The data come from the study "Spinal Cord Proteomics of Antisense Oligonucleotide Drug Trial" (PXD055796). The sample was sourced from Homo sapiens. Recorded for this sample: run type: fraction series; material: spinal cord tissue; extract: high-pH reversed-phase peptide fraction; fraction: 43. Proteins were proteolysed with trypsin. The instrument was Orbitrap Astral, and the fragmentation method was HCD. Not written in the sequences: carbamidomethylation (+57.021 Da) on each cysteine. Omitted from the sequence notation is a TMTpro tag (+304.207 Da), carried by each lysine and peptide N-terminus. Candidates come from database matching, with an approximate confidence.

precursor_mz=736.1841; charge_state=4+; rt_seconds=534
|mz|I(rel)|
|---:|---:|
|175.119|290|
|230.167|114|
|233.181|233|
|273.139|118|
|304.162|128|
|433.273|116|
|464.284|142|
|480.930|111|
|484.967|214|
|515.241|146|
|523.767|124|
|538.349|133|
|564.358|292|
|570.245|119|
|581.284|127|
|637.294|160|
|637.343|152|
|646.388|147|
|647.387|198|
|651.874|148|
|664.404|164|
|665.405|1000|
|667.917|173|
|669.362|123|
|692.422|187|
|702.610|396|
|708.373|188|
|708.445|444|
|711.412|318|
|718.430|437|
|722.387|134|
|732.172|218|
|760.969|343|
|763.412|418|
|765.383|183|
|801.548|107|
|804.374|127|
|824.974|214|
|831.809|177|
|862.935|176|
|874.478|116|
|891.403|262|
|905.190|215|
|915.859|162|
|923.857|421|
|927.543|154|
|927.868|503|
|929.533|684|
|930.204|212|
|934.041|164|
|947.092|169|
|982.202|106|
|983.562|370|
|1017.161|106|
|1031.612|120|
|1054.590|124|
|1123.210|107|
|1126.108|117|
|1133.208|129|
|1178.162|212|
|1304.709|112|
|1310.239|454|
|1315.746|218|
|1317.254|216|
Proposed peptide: QVNITVQKKVSQWWER, 90%
Modifications: only the fixed ones; Molecular formula: C116[13C]21H220N30[15N]6O34; Matched intensity: 11%; Bond coverage: 6 of 15; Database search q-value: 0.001; From protein: Very-long-chain (3R)-3-hydroxyacyl-CoA dehydratase 3 (HACD3, Q9P035); Position in protein: 77-92; Taxon: Homo sapiens; Measured neutral mass: 2940.707 Da
Peak labels: y1 175.119 | y2 304.162 | b1 433.273 | b3 646.388 | y5 804.374 | y6 891.403 | y10-NH3^2+ 983.562 | b10-H2O^2+ 1017.161